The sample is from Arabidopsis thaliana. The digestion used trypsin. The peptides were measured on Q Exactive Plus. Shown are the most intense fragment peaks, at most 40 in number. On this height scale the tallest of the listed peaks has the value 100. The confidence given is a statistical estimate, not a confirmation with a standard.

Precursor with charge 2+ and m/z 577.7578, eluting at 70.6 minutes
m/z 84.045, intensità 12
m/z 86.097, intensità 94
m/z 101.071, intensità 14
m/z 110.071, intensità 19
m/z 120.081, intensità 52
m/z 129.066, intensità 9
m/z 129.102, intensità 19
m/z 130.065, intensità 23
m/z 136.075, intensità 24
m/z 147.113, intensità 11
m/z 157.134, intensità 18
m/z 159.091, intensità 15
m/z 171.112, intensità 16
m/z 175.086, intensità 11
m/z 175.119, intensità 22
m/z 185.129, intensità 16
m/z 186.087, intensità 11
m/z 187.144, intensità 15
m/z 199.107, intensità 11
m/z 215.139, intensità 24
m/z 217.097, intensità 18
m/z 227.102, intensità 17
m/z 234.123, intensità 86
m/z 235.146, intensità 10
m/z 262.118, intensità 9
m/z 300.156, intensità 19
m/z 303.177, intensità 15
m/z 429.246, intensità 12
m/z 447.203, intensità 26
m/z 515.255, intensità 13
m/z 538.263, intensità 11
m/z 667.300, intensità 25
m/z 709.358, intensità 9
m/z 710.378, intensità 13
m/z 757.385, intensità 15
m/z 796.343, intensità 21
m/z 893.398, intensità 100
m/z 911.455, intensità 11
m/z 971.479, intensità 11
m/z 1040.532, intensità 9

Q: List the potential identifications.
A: NFPEEYAER
Posterior probability: 0.99

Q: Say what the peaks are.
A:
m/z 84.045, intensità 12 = immonium E-H2O
m/z 86.097, intensità 94 = ?
m/z 101.071, intensità 14 = ?
m/z 110.071, intensità 19 = ?
m/z 120.081, intensità 52 = immonium F
m/z 129.066, intensità 9 = ?
m/z 129.102, intensità 19 = ?
m/z 130.065, intensità 23 = ?
m/z 136.075, intensità 24 = immonium Y
m/z 147.113, intensità 11 = ?
m/z 157.134, intensità 18 = ?
m/z 159.091, intensità 15 = ?
m/z 171.112, intensità 16 = ?
m/z 175.086, intensità 11 = ?
m/z 175.119, intensità 22 = y1
m/z 185.129, intensità 16 = ?
m/z 186.087, intensità 11 = ?
m/z 187.144, intensità 15 = ?
m/z 199.107, intensità 11 = int PE-CO
m/z 215.139, intensità 24 = ?
m/z 217.097, intensità 18 = ?
m/z 227.102, intensità 17 = int PE
m/z 234.123, intensità 86 = a2
m/z 235.146, intensità 10 = ?
m/z 262.118, intensità 9 = b2
m/z 300.156, intensità 19 = ?
m/z 303.177, intensità 15 = ?
m/z 429.246, intensità 12 = ?
m/z 447.203, intensità 26 = y7²⁺
m/z 515.255, intensità 13 = ?
m/z 538.263, intensità 11 = y4
m/z 667.300, intensità 25 = y5
m/z 709.358, intensità 9 = ?
m/z 710.378, intensità 13 = ?
m/z 757.385, intensità 15 = ?
m/z 796.343, intensità 21 = y6
m/z 893.398, intensità 100 = y7
m/z 911.455, intensità 11 = ?
m/z 971.479, intensità 11 = ?
m/z 1040.532, intensità 9 = ?

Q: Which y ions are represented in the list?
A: y1, y4, y5, y6 and y7.

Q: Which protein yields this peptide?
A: Zinc finger (C3HC4-type RING finger) family protein (IAP1, F4ICB5), residues 257 to 265 (other genes whose proteins hold it: 3).

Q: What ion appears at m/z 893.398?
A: m/z 893.398: y7, the last 7 residues (PEEYAER), charge 1+.